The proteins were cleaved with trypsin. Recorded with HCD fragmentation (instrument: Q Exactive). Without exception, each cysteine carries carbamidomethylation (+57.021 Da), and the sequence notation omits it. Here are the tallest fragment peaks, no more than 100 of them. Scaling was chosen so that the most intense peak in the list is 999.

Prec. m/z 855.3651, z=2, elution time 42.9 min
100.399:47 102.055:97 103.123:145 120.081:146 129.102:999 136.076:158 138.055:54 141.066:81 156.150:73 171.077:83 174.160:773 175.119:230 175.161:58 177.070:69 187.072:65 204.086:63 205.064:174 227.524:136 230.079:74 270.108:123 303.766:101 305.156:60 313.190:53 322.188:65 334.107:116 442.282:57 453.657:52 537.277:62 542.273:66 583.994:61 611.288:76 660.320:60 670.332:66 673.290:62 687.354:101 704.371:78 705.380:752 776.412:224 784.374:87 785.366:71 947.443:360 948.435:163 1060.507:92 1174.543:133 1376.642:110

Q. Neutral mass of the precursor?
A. The expression (m/z − 1.00728) × 2 evaluates to 1708.716 Da.

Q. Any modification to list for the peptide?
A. Reportable modification: yes; oxidation on M1.

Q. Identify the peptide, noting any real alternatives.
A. M[Oxidation]GESDNIYNQGYFR
Estimated confidence: very high

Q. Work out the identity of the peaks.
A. 175.12 [y1 +R]; 322.19 [y2 +F]; 542.27 [y4 +GY]; 670.33 [y5 +Q]; 784.37 [y6 +N]; 947.44 [y7 +Y]; 1060.51 [y8 +I]; 1376.64 [y11 +SDN]; 205.06 [b2 +M[Oxidation]G]; 334.11 [b3 +E]; 305.16 [y2-NH3]; 141.07 [b2-CH4SO]; 270.11 [b3-CH4SO]; 177.07 [a2]; 102.06 [Imm-E]; 120.08 [Imm-F]; 136.08 [Imm-Y]

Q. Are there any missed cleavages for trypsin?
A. None present.

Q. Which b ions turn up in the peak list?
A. b2 and b3.